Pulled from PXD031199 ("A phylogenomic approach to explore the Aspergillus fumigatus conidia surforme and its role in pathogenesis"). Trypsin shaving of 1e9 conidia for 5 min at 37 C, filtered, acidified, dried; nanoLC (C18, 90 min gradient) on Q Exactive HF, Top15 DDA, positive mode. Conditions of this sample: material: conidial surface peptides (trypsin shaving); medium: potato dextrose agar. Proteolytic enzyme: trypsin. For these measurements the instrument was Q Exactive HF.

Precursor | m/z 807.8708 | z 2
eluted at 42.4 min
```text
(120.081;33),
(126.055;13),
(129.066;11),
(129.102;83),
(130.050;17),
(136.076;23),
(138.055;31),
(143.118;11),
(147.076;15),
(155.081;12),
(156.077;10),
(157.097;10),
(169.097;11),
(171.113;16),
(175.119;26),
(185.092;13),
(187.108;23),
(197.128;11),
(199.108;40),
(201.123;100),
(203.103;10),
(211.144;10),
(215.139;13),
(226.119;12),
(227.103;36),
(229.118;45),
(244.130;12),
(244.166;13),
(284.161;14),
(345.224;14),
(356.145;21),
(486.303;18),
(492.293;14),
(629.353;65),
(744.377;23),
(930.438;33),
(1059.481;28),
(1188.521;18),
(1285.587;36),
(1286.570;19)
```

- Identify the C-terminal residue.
  Arginine [R].

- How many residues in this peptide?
  It contains 14 residues.

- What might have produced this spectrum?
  {"DLTPEEGEDHFAVR": 0.99}

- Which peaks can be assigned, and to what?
  120.081: imm. F, 143.118: AV-CO internal, 171.113: AV internal, 175.119: y1, 197.128: LT-H2O internal, 199.108: TP internal, 201.123: a2, 215.139: LT internal, 227.103: PE internal, 229.118: b2, 345.224: y3, 356.145: PEE internal, 492.293: y4, 629.353: y5, 744.377: y6, 930.438: y8, 1059.481: y9, 1188.521: y10, 1285.587: y11